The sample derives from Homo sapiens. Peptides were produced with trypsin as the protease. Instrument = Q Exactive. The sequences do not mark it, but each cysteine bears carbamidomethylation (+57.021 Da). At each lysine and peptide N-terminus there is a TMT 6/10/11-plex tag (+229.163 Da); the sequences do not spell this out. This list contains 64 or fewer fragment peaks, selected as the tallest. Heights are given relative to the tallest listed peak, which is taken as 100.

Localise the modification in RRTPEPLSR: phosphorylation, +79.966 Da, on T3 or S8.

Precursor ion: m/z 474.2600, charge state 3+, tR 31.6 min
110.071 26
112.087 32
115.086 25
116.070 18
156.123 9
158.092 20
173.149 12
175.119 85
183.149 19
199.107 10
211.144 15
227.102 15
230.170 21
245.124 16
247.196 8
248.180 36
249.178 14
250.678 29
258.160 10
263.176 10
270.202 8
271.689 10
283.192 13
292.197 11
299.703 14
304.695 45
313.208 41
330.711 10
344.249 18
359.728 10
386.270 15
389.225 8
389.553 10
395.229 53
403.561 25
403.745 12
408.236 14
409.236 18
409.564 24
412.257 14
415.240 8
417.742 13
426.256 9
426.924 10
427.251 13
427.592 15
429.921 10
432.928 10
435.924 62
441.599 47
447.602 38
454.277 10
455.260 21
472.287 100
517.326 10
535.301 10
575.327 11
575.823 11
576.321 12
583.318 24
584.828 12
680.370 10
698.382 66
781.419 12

y4+ at 472.287 and y6+ at 698.382 can be matched with the modification on T3, but not with it on S8. T3 carries the modification: RRT[Phospho]PEPLSR.

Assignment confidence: confident, 99%
Identified fragments: immonium R-NH3 = 112.087 | y1-NH3+ = 158.092 | y1+ = 175.119 | cleaved tag = 230.170 | y2-NH3+ = 245.124 | b2-NH3++ = 263.176 | b2++ = 271.689 | b3-H3PO4++ = 313.208 | b1+ = 386.270 | b5-H3PO4++ = 426.256 | precursor-H3PO4+++ = 441.599 | y4-H2O+ = 454.277 | y4-NH3+ = 455.260 | y4+ = 472.287 | y5-H2O+ = 583.318 | y6-H2O+ = 680.370 | y6+ = 698.382 | y7-H3PO4+ = 781.419